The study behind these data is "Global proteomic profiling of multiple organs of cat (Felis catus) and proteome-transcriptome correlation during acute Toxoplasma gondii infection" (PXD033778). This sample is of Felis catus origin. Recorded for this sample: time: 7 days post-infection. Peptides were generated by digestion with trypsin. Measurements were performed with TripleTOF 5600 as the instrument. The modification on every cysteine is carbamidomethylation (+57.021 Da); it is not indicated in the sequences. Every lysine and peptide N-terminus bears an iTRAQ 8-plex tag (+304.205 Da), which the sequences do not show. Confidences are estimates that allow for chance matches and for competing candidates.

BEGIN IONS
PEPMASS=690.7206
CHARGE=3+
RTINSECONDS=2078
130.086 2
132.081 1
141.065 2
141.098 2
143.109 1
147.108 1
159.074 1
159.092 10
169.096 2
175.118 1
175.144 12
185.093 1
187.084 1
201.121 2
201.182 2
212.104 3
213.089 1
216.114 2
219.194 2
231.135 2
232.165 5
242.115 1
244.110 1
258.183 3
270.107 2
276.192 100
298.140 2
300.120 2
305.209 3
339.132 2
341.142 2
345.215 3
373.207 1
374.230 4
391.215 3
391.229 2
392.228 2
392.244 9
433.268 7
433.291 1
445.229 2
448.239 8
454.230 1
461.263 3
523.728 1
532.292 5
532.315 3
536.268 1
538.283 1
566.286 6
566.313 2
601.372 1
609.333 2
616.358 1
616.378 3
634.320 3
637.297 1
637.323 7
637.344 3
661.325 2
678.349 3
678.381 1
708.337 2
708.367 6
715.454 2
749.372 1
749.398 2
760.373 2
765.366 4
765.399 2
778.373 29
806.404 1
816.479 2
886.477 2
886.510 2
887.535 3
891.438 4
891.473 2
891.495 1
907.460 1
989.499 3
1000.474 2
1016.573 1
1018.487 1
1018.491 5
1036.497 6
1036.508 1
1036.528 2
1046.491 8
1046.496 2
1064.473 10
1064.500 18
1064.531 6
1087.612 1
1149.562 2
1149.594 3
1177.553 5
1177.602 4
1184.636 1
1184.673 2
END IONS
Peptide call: QPAVGEPAEATVTVLAGR - 90%
Calculated monoisotopic mass: 2069.1424 Da | Precursor error: -1.2 ppm | Intensity explained: 6% | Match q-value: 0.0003 | Neutral mass: 2069.140 Da | Order not fixed by the main ion series: P2-A3, V4-E6, T13-G17
Labelled peaks: y1 175.118, b1 433.268, b3 601.372, y6 616.378, y7 715.454, y8 816.479, b6 886.510, y9 887.535, y10 1016.573, y11 1087.612, y12 1184.673